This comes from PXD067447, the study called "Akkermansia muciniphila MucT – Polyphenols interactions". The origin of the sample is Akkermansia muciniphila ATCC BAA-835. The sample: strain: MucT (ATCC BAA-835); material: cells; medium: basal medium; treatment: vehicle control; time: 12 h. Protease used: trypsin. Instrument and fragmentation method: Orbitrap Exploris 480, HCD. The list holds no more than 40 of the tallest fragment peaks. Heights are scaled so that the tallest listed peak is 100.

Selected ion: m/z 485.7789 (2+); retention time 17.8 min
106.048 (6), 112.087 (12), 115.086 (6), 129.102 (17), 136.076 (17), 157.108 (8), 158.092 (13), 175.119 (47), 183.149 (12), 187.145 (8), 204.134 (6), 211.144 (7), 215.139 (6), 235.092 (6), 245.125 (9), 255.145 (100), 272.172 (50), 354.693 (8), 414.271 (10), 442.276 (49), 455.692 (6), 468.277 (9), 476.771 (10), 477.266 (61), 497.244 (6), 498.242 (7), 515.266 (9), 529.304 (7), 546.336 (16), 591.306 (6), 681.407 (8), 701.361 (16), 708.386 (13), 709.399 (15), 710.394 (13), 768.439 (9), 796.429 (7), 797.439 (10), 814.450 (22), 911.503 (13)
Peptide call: RLYLYSR
Confidence in the match: 99%
Modifications: none | Cleavages seen: 5 of 6 | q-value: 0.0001 | Taxon: Akkermansia muciniphila | Neutral mass: 969.543 Da
Assigned peaks:
112.087 imm(R-NH3)
136.076 imm(Y)
157.108 y1-H2O
158.092 y1-NH3
175.119 y1
245.125 y2-NH3
476.771 prec-H2O²⁺
477.266 prec-NH3²⁺
529.304 b4-NH3
546.336 b4
681.407 a5
701.361 y5
709.399 b5
768.439 a6
796.429 b6
814.450 y6